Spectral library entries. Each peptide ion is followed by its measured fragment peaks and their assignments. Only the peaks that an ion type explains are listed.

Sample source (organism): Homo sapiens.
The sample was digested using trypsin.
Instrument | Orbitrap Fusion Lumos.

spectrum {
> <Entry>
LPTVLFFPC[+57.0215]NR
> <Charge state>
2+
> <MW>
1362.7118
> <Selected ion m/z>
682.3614
840.381: 100 y6+
953.466: 92 y7+
693.315: 61 y5+
1153.581: 60 y9+
546.245: 52 y4+
411.260: 36 b4+
1052.538: 36 y8+
383.263: 29 a4+
298.176: 21 internal PTV
183.149: 19 a2+
199.107: 17 internal PT
312.193: 15 b3+
280.166: 15 internal PTV-H2O
181.098: 14 internal PT-H2O
529.220: 13 y4-NH3+
294.180: 13 b3-H2O+
175.119: 11 y1+
289.159: 10 y2+
201.124: 10 internal TV
120.080: 8 F immonium
}
Conf.: confident

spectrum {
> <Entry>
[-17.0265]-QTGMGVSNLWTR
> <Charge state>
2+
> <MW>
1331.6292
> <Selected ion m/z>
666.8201
776.404: 100 y6+
932.494: 59 y8+
458.170: 42 b5+
401.148: 25 b4+
462.246: 22 y3+
875.473: 17 y7+
276.166: 16 y2+
689.373: 14 y5+
175.118: 12 y1+
575.328: 12 y4+
915.475: 9 y8-NH3+
871.395: 8 b9+
529.244: 8 a6+
759.385: 6 y6-NH3+
557.239: 5 b6+
159.091: 4 W immonium
758.392: 4 y6-H2O+
195.076: 4 b2-H2O+
430.178: 4 a5+
440.160: 3 b5-H2O+
246.090: 3 internal GMG
259.141: 2 y2-NH3+
315.165: 2 internal SNL
161.074: 2 internal GM-CO
189.068: 2 internal GM
}
Conf.: confident

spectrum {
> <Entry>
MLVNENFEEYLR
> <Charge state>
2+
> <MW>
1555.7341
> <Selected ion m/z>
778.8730
217.137: 100 a2+
1213.544: 76 y9+
245.132: 56 b2+
1312.614: 41 y10+
970.460: 37 y7+
1099.502: 29 y8+
856.419: 21 y6+
709.351: 18 y5+
175.119: 15 y1+
580.309: 15 y4+
451.267: 13 y3+
1196.521: 11 y9-NH3+
244.092: 8 internal NE
1295.589: 7 y10-NH3+
344.200: 7 b3+
214.118: 7 internal VN
953.437: 6 y7-NH3+
288.203: 6 y2+
1081.494: 6 y8-H2O+
185.164: 5 internal LV-CO
1425.693: 4 y11+
343.161: 3 internal VNE
226.082: 3 internal NE-H2O
358.136: 3 internal NEN
587.283: 2 b5+
458.242: 2 b4+
327.202: 2 internal LVN
216.097: 2 internal NE-CO
691.344: 2 y5-H2O+
213.160: 2 internal LV
271.176: 2 y2-NH3+
186.123: 2 internal VN-CO
562.294: 2 y4-H2O+
1195.543: 2 y9-H2O+
391.163: 2 internal ENF
158.092: 1 y1-NH3+
505.201: 1 internal NENF
952.450: 1 y7-H2O+
434.239: 1 y3-NH3+
326.189: 1 b3-H2O+
}
Conf.: confident